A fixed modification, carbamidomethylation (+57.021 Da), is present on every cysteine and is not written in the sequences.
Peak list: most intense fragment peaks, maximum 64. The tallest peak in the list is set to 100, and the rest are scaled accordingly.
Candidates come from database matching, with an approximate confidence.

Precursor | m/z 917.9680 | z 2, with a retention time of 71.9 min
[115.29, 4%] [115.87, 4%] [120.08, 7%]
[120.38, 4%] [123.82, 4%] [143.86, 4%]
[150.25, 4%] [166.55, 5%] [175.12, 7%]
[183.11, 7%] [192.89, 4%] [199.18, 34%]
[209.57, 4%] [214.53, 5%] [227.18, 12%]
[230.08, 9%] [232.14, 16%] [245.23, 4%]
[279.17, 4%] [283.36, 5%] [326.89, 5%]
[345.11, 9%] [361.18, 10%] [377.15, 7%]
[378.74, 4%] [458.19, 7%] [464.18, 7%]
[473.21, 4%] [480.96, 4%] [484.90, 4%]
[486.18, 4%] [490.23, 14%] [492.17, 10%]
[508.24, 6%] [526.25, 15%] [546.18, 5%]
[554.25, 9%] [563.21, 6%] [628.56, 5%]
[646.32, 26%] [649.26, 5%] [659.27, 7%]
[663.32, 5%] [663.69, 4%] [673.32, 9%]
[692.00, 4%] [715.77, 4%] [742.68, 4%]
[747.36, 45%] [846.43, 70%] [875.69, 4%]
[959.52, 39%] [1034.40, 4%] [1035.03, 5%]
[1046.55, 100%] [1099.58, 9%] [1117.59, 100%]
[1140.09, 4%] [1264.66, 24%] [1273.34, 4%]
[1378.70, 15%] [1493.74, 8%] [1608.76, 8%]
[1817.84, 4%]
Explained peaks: 1117.59 = y(11)+; 1046.55 = y(10)+; 846.43 = y(8)+; 747.36 = y(7)+; 959.52 = y(9)+; 199.18 = a(2)+; 646.32 = y(6)+; 1264.66 = y(12)+; 232.14 = y(2)+; 1378.70 = y(13)+; 490.23 = y(4)+; 227.18 = b(2)+; 361.18 = y(3)+; 492.17 = int(DDNF); 345.11 = int(DDN); 230.08 = int(DN); 554.25 = b(5)-NH3+; 1099.58 = y(11)-H2O+; 1608.76 = y(15)+; 175.12 = y(1)+; 377.15 = int(DNF); 120.08 = imm F; 458.19 = int(LDDN)
What it could be: {"LLDDNFASIVTGVEQ(deam)GR": 0.99}
Elemental formula: C79H127N21O29
Calculated monoisotopic mass: 1833.9109 Da
Intensity explained: 74%
Species: Homo sapiens
Order not fixed by the main ion series: G12-V13

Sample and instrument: This one is from Homo sapiens. Sample conditions: clinical group: histologically normal; time: adult; material: kidney; extract: basic reversed-phase peptide fractionation; method: basic reversed-phase fractionation, LTQ Orbitrap Velos; fraction: 15. These are HCD spectra.